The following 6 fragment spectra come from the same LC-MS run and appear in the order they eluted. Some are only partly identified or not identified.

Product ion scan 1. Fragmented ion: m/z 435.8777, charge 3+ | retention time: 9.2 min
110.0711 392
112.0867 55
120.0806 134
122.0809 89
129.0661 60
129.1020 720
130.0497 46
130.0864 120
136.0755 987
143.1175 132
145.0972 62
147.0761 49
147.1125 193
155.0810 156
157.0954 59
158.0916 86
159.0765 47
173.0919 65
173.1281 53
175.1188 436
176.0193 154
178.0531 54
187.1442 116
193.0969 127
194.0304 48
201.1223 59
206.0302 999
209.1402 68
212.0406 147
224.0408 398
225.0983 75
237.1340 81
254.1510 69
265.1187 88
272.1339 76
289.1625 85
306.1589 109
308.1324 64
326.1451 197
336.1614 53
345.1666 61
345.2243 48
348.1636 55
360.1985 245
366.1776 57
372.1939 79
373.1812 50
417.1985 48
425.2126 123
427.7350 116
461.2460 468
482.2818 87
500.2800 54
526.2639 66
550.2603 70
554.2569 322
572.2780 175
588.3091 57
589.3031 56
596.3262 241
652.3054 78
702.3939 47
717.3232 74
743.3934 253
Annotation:
y1 +R: 175.1188
y2 +N: 289.1625
y3 +A: 360.1985
y4 +T: 461.2460
y5 +Q: 589.3031
y9^3: 373.1812
b3 +TSH: 326.1451
b4 +V: 425.2126
b5 +E: 554.2569
b6 +Y: 717.3232
y1-NH3: 158.0916
y2-NH3: 272.1339
y5-NH3: 572.2780
b3-H2O: 308.1324
a5: 526.2639
int. HVE-H2O: 348.1636
int. HVE: 366.1776
Imm-H: 110.0711
Imm-R-NH3: 112.0867
Imm-Y: 136.0755
ID: TSHVEYQTANR (99%)

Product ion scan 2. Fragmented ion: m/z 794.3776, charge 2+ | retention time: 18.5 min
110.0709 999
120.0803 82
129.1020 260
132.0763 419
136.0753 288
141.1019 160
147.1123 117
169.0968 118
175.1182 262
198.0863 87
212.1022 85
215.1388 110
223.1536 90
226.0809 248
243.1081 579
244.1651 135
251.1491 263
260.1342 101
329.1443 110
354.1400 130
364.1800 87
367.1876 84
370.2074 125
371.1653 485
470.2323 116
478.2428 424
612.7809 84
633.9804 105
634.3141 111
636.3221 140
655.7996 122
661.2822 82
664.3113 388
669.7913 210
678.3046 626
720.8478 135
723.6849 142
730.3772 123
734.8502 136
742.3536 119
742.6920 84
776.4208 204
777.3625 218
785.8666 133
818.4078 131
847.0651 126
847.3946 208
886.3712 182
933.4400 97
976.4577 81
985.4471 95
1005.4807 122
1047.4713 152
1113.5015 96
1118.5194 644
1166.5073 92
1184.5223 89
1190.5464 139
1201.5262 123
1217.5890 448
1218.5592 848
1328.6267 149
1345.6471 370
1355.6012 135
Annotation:
y3 +HLT: 370.2074
y6 +RYE: 818.4078
y7 +D: 933.4400
y8 +N: 1047.4713
y9 +A: 1118.5194
y10 +V: 1217.5890
y11 +Q: 1345.6471
b2 +NQ: 243.1081
b3 +Q: 371.1653
b4 +V: 470.2323
b10: 1218.5592
b11 +H: 1355.6012
b11^2: 678.3046
b12^2 +L: 734.8502
y2-H2O: 215.1388
y11-NH3: 1328.6267
y11-H2O^2: 664.3113
b2-NH3: 226.0809
b3-NH3: 354.1400
b10-NH3: 1201.5262
b11-NH3^2: 669.7913
a10: 1190.5464
precursor-NH3^2: 785.8666
int. HL-CO: 223.1536
int. HL: 251.1491
Imm-H: 110.0709
Imm-Y: 136.0753
ID: NQQVANDRYEHLT (99%)

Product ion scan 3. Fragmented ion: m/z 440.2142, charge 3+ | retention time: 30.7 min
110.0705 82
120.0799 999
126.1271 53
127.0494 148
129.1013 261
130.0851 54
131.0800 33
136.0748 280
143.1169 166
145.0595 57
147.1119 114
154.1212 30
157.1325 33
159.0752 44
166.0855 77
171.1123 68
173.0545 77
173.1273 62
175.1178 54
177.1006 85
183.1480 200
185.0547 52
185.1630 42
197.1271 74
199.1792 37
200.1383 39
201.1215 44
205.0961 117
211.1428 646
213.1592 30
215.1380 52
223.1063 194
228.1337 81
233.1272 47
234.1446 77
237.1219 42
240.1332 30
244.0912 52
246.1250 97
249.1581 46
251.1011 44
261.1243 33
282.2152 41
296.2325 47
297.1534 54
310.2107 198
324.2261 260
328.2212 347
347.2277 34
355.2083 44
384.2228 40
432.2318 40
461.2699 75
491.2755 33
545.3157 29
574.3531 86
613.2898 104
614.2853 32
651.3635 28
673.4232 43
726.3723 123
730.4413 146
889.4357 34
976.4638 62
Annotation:
y1 +K: 147.1119
y3 +HA: 355.2083
y5 +EE: 613.2898
y6 +I: 726.3723
y7 +Y: 889.4357
y8 +S: 976.4638
b2 +GD: 173.0545
b3 +A: 244.0912
y1-H2O: 129.1013
y1-NH3: 130.0851
y2-H2O: 200.1383
y2-NH3: 201.1215
a2: 145.0595
Imm-H: 110.0705
Imm-Y: 136.0748
ID: GDAVSYIEEHAK (99%)

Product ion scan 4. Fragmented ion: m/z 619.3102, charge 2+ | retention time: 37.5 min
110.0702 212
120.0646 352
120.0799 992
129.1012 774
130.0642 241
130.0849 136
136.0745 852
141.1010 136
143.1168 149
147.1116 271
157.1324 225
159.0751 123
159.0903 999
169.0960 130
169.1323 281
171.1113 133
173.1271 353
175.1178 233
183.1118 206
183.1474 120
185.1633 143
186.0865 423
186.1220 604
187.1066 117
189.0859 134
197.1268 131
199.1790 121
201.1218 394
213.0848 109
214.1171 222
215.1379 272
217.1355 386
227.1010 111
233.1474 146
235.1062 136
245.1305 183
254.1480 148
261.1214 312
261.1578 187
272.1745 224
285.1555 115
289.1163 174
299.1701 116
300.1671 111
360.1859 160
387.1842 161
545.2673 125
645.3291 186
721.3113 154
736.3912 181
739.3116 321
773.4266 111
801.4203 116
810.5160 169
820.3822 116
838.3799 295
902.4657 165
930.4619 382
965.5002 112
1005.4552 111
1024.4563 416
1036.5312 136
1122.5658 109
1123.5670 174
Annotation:
y1 +T: 120.0646
y2 +L: 233.1474
b2 +IM: 245.1305
b6: 721.3113
b7 +V: 820.3822
b9 +GQ: 1005.4552
y2-H2O: 215.1379
a2: 217.1355
Imm-Y: 136.0745
ID: IMTDPYVGQLT (70%); alternatively LMTDPYVGQLT (5%); alternatively another sequence or form (25%)

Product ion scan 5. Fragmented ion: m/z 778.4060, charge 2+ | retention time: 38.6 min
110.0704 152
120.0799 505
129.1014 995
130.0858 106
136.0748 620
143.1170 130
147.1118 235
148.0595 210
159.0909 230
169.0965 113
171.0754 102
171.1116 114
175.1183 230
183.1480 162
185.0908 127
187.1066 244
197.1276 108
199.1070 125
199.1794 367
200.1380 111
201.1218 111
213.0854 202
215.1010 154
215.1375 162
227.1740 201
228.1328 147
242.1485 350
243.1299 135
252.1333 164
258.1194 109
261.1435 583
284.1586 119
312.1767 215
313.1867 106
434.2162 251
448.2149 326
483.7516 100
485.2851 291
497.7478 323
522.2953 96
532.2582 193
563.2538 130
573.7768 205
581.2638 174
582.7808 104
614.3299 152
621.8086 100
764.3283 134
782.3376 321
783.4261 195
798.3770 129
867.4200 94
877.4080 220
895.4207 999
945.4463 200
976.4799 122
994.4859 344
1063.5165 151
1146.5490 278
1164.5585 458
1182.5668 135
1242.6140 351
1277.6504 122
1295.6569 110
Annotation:
y1 +R: 175.1183
y2 +H: 312.1767
y7: 798.3770
y8 +F: 945.4463
y11 +PSI: 1242.6140
y11^2: 621.8086
b3 +GAI: 242.1485
b4 +A: 313.1867
y12-H2O: 1295.6569
Imm-H: 110.0704
Imm-F: 120.0799
ID: GAIAPSIFGNISDHR picked at isotope +1 (75%); alternatively another sequence or form (25%)

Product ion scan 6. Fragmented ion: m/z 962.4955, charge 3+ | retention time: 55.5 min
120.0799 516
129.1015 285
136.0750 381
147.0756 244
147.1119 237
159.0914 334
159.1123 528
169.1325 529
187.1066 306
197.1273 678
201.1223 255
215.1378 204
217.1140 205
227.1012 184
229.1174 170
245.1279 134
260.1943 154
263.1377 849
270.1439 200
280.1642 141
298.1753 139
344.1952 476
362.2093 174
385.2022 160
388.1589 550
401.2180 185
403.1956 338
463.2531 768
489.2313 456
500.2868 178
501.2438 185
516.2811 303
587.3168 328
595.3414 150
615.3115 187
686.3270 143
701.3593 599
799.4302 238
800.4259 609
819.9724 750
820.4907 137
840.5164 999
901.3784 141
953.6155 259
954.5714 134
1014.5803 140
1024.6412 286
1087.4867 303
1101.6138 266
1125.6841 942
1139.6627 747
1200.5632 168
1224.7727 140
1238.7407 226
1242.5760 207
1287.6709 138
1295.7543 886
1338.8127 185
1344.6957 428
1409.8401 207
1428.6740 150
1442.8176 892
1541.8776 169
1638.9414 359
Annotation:
y1 +K: 147.1119
y2 +L: 260.1943
y9: 1014.5803
y10 +S: 1101.6138
y12 +DA: 1287.6709
y13 +G: 1344.6957
b2 +SV: 187.1066
b10: 1087.4867
b11 +I: 1200.5632
b13 +LD: 1428.6740
y1-H2O: 129.1015
a2: 159.1123
ID: SVN(+0.98)DVKADEQILDIGDASAQELAEILK (70%); alternatively SVNDVKADEQ(+0.98)ILDIGDASAQELAEILK (10%); alternatively another sequence or form (20%)

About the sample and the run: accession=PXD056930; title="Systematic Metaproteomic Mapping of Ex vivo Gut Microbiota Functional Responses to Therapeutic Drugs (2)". Sample conditions: organism: human gut metagenome; material: feces (ex vivo cultured gut microbiota). The peptides come from proteins digested with trypsin. Tandem mass spectra were obtained on Orbitrap Exploris 480 by means of HCD fragmentation.